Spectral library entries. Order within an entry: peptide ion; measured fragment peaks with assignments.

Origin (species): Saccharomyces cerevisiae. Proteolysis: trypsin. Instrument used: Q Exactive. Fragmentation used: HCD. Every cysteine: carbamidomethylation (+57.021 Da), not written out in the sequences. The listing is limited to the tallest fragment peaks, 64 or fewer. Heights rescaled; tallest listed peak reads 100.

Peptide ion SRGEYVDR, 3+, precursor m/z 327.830
70.0661, Intensität 15
72.0817, Intensität 100 imm(V)
84.0452, Intensität 7 imm(E-H2O)
84.0816, Intensität 9
86.0972, Intensität 15
102.0556, Intensität 4 imm(E)
110.0717, Intensität 9
112.0875, Intensität 4 imm(R-NH3)
116.0712, Intensität 3
120.0811, Intensität 14
128.1074, Intensität 18
129.1026, Intensität 9
130.0867, Intensität 3
131.0819, Intensität 6
136.0759, Intensität 74 imm(Y)
146.1180, Intensität 4
147.1131, Intensität 5
154.0976, Intensität 4
158.0562, Intensität 3
158.0927, Intensität 5 y1-NH3
159.0771, Intensität 5 int(GE-CO)
159.1128, Intensität 10
169.1337, Intensität 3
171.1495, Intensität 6
175.1192, Intensität 43 y1
182.0925, Intensität 3
187.0717, Intensität 4 int(GE)
187.1079, Intensität 5
195.1116, Intensität 6 y3++
209.1041, Intensität 3
210.0892, Intensität 36
215.6059, Intensität 3 b4++
227.1145, Intensität 9 b2-NH3
235.1423, Intensität 8
244.1407, Intensität 8 b2
246.1815, Intensität 3
260.6295, Intensität 4
273.1205, Intensität 7 y2-NH3
274.1355, Intensität 13
274.6312, Intensität 4
283.1407, Intensität 15
290.1461, Intensität 63 y2
301.1601, Intensität 7 b3
301.1892, Intensität 4
310.1417, Intensität 5
326.0094, Intensität 4
361.1833, Intensität 5
383.5387, Intensität 3
389.2146, Intensität 47 y3
402.2100, Intensität 15 a4
430.2047, Intensität 49 b4
441.6886, Intensität 5
469.2776, Intensität 5
474.2670, Intensität 5
475.2367, Intensität 5
506.2225, Intensität 4
547.2619, Intensität 4
552.2777, Intensität 8 y4
554.2712, Intensität 7
556.2414, Intensität 4
565.2712, Intensität 10 a5
575.2620, Intensität 7 b5-H2O
593.2679, Intensität 25 b5
745.3097, Intensität 4
Posterior probability: 0.99

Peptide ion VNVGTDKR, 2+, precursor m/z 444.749
72.0817, Intensität 100 imm(V)
84.0815, Intensität 11 imm(K-NH3)
86.0972, Intensität 5
87.0562, Intensität 5 imm(N)
88.0399, Intensität 5 imm(D)
96.8711, Intensität 5
110.0720, Intensität 4
127.0869, Intensität 3
129.1027, Intensität 18
147.1130, Intensität 4
148.2892, Intensität 2
169.0974, Intensität 7
175.1194, Intensität 11 y1
185.1655, Intensität 3
186.1239, Intensität 19 a2
197.0927, Intensität 12 b2-NH3
198.1234, Intensität 2
202.0824, Intensität 2
214.1189, Intensität 96 b2
214.1399, Intensität 5
218.1496, Intensität 4
226.1186, Intensität 5
248.1597, Intensität 2
288.2038, Intensität 8
288.6583, Intensität 3 y5++
303.2141, Intensität 52 y2
313.1873, Intensität 7 b3
327.2031, Intensität 3
329.1865, Intensität 3 y6-H2O++
332.6859, Intensität 4
338.1925, Intensität 20 y6++
341.0180, Intensität 2
343.1858, Intensität 3
347.6843, Intensität 3
359.0269, Intensität 13
372.7047, Intensität 4
386.7027, Intensität 10 y7-NH3++
395.2148, Intensität 39 y7++
400.6982, Intensität 4
401.7271, Intensität 7
403.2339, Intensität 3
406.8518, Intensität 7
407.1863, Intensität 4
410.1244, Intensität 3
418.2408, Intensität 6 y3
427.2319, Intensität 8
427.7251, Intensität 3
433.5148, Intensität 4
435.7439, Intensität 4 precursor-H2O++
436.2397, Intensität 21 precursor-NH3++
439.1888, Intensität 3
439.5236, Intensität 3
473.3069, Intensität 3
519.2893, Intensität 7 y4
543.2515, Intensität 2
568.2706, Intensität 2 b6-H2O
576.3107, Intensität 71 y5
586.2872, Intensität 2 b6
646.3582, Intensität 3
664.3656, Intensität 5
675.3796, Intensität 41 y6
772.3828, Intensität 5
789.4244, Intensität 11 y7
800.3817, Intensität 7
Posterior probability: 0.99

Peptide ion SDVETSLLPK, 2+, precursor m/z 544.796
84.0453, Intensität 16 imm(E-H2O)
84.0816, Intensität 29 imm(K-NH3)
86.0972, Intensität 100 imm(L/I)
87.0561, Intensität 5
88.0400, Intensität 5 imm(D)
101.0717, Intensität 9
102.0555, Intensität 7 imm(E)
110.0718, Intensität 16
120.0813, Intensität 28
129.1026, Intensität 42 y1-H2O
130.0865, Intensität 19 y1-NH3
136.0759, Intensität 33
147.1130, Intensität 38 y1
157.0614, Intensität 12
173.1287, Intensität 7
175.0713, Intensität 14 a2
175.1189, Intensität 11
185.1652, Intensität 5
187.1080, Intensität 5
199.1806, Intensität 7
200.1393, Intensität 7
201.1239, Intensität 18
203.0662, Intensität 24 b2
213.0874, Intensität 5
215.1394, Intensität 6
226.1183, Intensität 4
226.1546, Intensität 5 y2-H2O
229.1185, Intensität 12
243.1337, Intensität 5
244.1659, Intensität 49 y2
247.1077, Intensität 21
257.0931, Intensität 5
277.0864, Intensität 11
294.1809, Intensität 34
302.1341, Intensität 9 b3
357.2507, Intensität 8 y3
358.1402, Intensität 5
374.6989, Intensität 6
375.1992, Intensität 9
405.2139, Intensität 14
422.1387, Intensität 27
423.2251, Intensität 8
487.1831, Intensität 5
503.2396, Intensität 7
512.2473, Intensität 20
526.2844, Intensität 4
535.7753, Intensität 5
536.3118, Intensität 9
551.1804, Intensität 9
557.3647, Intensität 5 y5
572.2769, Intensität 4
573.2759, Intensität 5
605.3035, Intensität 6
616.2855, Intensität 6
647.3417, Intensität 6
658.4152, Intensität 25 y6
665.3529, Intensität 9
674.8212, Intensität 7
746.3626, Intensität 5
769.4408, Intensität 6 y7-H2O
787.4573, Intensität 28 y7
872.4454, Intensität 5
886.5300, Intensität 10 y8
887.5205, Intensität 5
Posterior probability: 0.99